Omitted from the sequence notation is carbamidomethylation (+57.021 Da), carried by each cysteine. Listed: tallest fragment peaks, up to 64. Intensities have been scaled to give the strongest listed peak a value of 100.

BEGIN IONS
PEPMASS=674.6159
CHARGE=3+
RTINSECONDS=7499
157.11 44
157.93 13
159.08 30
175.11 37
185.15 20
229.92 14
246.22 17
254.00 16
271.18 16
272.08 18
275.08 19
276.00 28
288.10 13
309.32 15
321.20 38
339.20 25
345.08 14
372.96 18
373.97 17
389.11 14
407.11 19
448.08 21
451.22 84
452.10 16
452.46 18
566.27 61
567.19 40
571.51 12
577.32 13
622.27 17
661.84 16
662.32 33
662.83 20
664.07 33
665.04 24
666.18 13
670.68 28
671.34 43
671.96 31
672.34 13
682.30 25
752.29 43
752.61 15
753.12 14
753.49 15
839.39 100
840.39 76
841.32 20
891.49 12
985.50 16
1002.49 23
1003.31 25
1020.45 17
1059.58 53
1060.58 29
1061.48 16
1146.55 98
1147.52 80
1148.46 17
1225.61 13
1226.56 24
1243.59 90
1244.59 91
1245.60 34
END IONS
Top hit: CDN(deam)GFSPPSGYSWDYLR
Chance of being right: 0.90
Other possibilities: -
Mods: deamidation on N3; Formula: C90H120N22O30S; Theoretical neutral mass: 2020.8261 Da; Precursor error: -0.1 ppm; Neutral mass: 2020.826 Da
Matched peaks: y1-H2O 157.11; imm(W) 159.08; y1 175.11; y2-NH3 271.18; b2 276.00; y2 288.10; b3-H2O 372.96; b4 448.08; y3 451.22; y3 13C 452.10; y4 566.27; y10^2 622.27; y11-H2O^2 661.84; y11^2 670.68; b6 682.30; y5 752.29; y6 839.39; y7 1002.49; b10-NH3 1003.31; b10 1020.45; y8 1059.58; y8 13C 1060.58; y9 1146.55; y9 13C 1147.52; y10-NH3 1226.56; y10 1243.59

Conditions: The sample material stems from Mus musculus. The proteins underwent trypsin digestion. Fragment tolerance: 0.5 m/z.